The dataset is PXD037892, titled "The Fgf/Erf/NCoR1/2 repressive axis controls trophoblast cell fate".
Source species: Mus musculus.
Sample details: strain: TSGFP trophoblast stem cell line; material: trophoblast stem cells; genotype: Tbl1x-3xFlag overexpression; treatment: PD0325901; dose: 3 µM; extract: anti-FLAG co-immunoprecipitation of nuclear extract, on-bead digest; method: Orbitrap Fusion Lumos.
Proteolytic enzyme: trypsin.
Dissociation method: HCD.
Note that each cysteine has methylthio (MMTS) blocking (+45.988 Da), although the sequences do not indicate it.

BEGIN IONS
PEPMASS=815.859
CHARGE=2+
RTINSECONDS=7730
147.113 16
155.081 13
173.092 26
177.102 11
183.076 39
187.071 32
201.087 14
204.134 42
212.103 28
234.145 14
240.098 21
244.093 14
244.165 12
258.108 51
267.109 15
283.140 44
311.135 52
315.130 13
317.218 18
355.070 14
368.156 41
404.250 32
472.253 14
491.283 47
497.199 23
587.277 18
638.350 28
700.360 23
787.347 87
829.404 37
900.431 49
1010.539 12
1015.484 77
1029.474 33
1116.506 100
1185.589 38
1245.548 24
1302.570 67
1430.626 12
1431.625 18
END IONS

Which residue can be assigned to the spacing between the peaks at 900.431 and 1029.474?
Observed difference: 129.043. Matching residue: glutamate (E). Residue mass: 129.043.

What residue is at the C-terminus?
Lysine [K].

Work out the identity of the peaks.
y1 = 147.113; a2 = 173.092; b2-H2O = 183.076; internal GE = 187.071; b2 = 201.087; y2 = 204.134; b3-H2O = 240.098; b3 = 258.108; b4-H2O = 311.135; internal GAGE = 315.130; y3 = 317.218; b5-H2O = 368.156; y4 = 404.250; y5 = 491.283; b6-H2O = 497.199; y6 = 638.350; y7 = 787.347; y8 = 900.431; y9 = 1029.474; y10 = 1116.506; y11 = 1245.548; y12 = 1302.570; y14 = 1430.626; y14 iso1 = 1431.625

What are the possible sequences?
EAGAGESEICFSSLGK (near certain, 99%)

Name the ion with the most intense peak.
The peak at m/z 1116.506 is y10: the last 10 residues (SEICFSSLGK), charge 1+.